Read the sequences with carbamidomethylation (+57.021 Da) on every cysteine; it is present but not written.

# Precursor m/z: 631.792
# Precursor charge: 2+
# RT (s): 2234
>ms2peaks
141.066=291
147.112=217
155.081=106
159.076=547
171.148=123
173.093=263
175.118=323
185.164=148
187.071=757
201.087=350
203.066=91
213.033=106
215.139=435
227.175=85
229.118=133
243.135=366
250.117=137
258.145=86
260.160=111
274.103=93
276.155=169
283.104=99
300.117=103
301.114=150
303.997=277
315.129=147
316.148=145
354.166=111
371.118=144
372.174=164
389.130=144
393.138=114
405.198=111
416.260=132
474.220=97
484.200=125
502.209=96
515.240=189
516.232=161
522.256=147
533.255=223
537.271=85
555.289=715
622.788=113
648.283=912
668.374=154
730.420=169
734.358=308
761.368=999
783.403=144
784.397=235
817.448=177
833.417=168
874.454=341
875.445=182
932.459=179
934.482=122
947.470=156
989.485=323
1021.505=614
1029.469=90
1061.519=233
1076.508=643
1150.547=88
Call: GESDLLDQEEK, secure
Modifications: none; Theoretical neutral mass: 1261.5674 Da; Explained intensity: 46%; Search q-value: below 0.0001; Species: Bos taurus
Peak assignments: 147.112 -> y(1), 276.155 -> y(2), 405.198 -> y(3), 533.255 -> y(4), 648.283 -> y(5), 761.368 -> y(6), 874.454 -> y(7), 989.485 -> y(8), 1076.508 -> y(9), 187.071 -> b(2), 274.103 -> b(3), 389.130 -> b(4), 502.209 -> b(5), 258.145 -> y(2)-H2O, 515.240 -> y(4)-H2O, 516.232 -> y(4)-NH3, 371.118 -> b(4)-H2O, 484.200 -> b(5)-H2O, 159.076 -> a(2), 474.220 -> a(5), 622.788 -> precursor-H2O^2, 203.066 -> internal SD, 227.175 -> internal LL, 229.118 -> internal DL, 316.148 -> internal SDL
Probable co-eluting peptide: AENYDIPPADR (2+), giving 175.118 -> y(1), 201.087 -> b(2), 315.129 -> b(3), 555.289 -> y(5), 668.374 -> y(6), 783.403 -> y(7)

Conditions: The sample derives from Bos taurus. Conditions of this sample: material: hypothalamic arcuate nucleus. Proteins were proteolysed with trypsin. Measured on Q Exactive HF (HCD).